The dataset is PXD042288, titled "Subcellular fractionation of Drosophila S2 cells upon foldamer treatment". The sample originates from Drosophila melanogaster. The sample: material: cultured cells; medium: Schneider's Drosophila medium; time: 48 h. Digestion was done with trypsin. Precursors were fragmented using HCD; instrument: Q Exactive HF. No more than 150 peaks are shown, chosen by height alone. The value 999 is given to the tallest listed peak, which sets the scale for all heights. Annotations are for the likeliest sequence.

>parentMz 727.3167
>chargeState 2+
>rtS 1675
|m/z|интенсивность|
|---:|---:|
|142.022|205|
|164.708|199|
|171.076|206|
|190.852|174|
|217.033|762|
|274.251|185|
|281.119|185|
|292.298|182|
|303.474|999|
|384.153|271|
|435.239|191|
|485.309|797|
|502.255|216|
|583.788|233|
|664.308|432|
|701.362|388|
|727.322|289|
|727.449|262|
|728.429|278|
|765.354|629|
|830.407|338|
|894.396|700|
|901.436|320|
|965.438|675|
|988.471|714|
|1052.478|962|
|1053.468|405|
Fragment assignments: 435.239 (y3); 664.308 (y6); 765.354 (y7); 894.396 (y8); 965.438 (y9); 1052.478 (y10); 701.362 (y7-CH4SO); 901.436 (y9-CH4SO); 988.471 (y10-CH4SO); 384.153 (b5-H2O)
Plausible peptides:
- TDGGASAETGGDM(+15.99)LR (very likely, 90%)
Mods: oxidation on M13; Formula: C55H92N18O26S; Theoretical neutral mass: 1452.6151 Da; Share of listed intensity explained: 47%; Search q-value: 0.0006; Protein's organism: Drosophila melanogaster; Observed mass: 1452.619 Da; Residues whose order the peaks leave open: T1-A5, G10-D12, M13-R15